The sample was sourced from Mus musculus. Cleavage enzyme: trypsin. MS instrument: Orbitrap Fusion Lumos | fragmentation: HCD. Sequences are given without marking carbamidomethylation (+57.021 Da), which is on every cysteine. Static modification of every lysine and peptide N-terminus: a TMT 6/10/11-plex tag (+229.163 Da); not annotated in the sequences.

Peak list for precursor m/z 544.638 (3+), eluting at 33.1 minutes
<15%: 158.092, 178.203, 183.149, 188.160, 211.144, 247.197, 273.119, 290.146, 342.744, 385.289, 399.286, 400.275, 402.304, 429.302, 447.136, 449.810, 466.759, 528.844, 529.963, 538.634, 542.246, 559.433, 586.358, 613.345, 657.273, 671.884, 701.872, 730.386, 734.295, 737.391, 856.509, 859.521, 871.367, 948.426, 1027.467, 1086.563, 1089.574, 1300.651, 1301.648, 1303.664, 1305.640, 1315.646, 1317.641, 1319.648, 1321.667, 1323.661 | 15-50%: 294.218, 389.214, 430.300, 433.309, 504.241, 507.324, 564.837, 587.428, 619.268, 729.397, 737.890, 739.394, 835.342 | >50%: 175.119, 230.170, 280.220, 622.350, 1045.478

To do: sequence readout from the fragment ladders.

The neutral mass of the precursor (m/z 544.638, 3+) is 1630.892 Da.

Take water plus a proton (19.018) as the start and read the y series from the C-terminus:
y1 175.119: +156.101 = R
y2 290.146: +115.027 = D
y3 389.214: +99.068 = V
y4 504.241: +115.027 = D
y5 619.268: +115.027 = D
y6 734.295: +115.027 = D
y7 835.342: +101.047 = T
y8 948.426: +113.084 = L/I
y9 1045.478: +97.052 = P
From the end of the y ladder to the whole peptide (MH+): 586.42 = K(+229.16) with the terminal +229.16

The peptide that matches is KPITDDDVDR, with a calculated mass of 1630.893 Da. The ladders do not distinguish L from I.

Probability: 0.99
Peak labels:
- 175.119: y1 +R
- 290.146: y2 +D
- 389.214: y3 +V
- 504.241: y4 +D
- 619.268: y5 +D
- 734.295: y6 +D
- 835.342: y7 +T
- 948.426: y8 +I
- 1045.478: y9 +P
- 587.428: b1 +K
- 294.218: b1^2
- 342.744: b2^2 +P
- 399.286: b3^2 +I
- 449.810: b4^2 +T
- 507.324: b5^2 +D
- 564.837: b6^2 +D
- 622.350: b7^2 +D
- 671.884: b8^2 +V
- 729.397: b9^2 +D
- 158.092: y1-17
- 273.119: y2-17
- 1027.467: y9-18
- 613.345: b7-18^2
- 559.433: a1
- 538.634: precursor-18^3
- 183.149: internal PI-28
- 211.144: internal PI
- 447.136: internal TDDD
- 542.246: internal PITDD
- 657.273: internal PITDDD
- 230.170: intact tag